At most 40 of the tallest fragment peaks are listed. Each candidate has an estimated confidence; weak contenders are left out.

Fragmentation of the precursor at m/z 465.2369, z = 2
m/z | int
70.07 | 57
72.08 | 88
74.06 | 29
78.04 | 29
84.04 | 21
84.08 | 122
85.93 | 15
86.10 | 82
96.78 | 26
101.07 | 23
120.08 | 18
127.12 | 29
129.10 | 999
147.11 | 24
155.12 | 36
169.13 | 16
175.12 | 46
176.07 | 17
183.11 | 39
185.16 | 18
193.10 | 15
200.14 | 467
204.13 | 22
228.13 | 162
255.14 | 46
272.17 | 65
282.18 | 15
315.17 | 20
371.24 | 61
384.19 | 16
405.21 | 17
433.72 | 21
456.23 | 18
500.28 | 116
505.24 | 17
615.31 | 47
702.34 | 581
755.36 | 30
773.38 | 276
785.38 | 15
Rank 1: (+57.02)-VASDVEPR
Chance of being right: 0.85
Monoisotopic mass: 928.4614 Da; Backbone bonds with an ion: 6 of 7; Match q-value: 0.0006
Fragment annotation: 70.07 immonium P, 72.08 immonium V, 84.04 immonium E-H2O, 129.10 a1, 175.12 y1, 200.14 a2, 228.13 b2, 255.14 y2-NH3, 272.17 y2, 315.17 b3, 384.19 y3-NH3, 456.23 precursor-H2O++, 500.28 y4, 615.31 y5, 702.34 y6, 755.36 b7, 773.38 y7

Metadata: The peptides result from digestion with trypsin. Mass spectrometer: Q Exactive. Fragmentation method: HCD.